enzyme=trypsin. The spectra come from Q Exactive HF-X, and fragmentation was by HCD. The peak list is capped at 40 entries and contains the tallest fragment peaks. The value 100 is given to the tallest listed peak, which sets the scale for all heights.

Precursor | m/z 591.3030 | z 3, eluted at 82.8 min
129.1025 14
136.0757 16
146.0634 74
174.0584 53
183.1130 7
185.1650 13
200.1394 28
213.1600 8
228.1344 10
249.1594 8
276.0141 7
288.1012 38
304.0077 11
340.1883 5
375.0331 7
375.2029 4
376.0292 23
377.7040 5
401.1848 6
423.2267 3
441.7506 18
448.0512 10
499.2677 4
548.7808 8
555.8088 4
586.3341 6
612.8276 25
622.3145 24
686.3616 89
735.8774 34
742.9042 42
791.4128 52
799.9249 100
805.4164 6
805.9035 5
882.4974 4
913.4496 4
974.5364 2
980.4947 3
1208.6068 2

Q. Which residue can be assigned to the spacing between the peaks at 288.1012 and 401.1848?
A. It works out to 113.0836, which fits leucine or isoleucine (L/I) (residue mass 113.0841).

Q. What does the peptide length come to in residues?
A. Peptide length = 13 residues.

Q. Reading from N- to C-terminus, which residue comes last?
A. K = lysine.

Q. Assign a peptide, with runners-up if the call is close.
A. [+42.0106]-MNLFNLDRFRFEK (prob. 99%)

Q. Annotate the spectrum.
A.
129.1025 → y1-H2O
146.0634 → a1
174.0584 → b1
200.1394 → int(NL-CO)
228.1344 → int(NL)
288.1012 → b2
375.2029 → int(NLF)
401.1848 → b3
423.2267 → y3
441.7506 → y6^2
499.2677 → y7^2
555.8088 → y8^2
612.8276 → y9^2
686.3616 → y10^2
742.9042 → y11^2
791.4128 → y12-NH3^2
799.9249 → y12^2
882.4974 → y6
980.4947 → y7-NH3

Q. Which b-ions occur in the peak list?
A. b1, b2 and b3.

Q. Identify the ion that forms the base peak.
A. m/z 799.9249, ion y12^2, the last 12 residues (NLFNLDRFRFEK), charge 2+.

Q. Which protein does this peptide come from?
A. SWI/SNF-related matrix-associated actin-dependent regulator of chromatin subfamily A containing DEAD/H box 1 (Smarcad1, Q04692), residues 1 to 13.

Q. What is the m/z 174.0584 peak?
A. Assignment for m/z 174.0584: b1, i.e. the first residue (M), charge 1+.